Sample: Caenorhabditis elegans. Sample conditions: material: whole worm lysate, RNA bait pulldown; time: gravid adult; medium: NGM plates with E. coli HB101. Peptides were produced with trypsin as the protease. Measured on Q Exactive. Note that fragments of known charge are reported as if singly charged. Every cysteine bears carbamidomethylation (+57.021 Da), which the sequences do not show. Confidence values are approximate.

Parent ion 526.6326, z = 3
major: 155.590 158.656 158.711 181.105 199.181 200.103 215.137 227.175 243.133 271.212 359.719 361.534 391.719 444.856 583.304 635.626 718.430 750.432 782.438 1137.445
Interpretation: GAALEILGAPHLLM[Oxidation]R
Match confidence: 0.60
Precursor neutral mass: 1576.876 Da
Matched peaks: {"y6": 782.438, "y6++": 391.719, "b3": 200.103, "y6-CH4SO++": 359.719}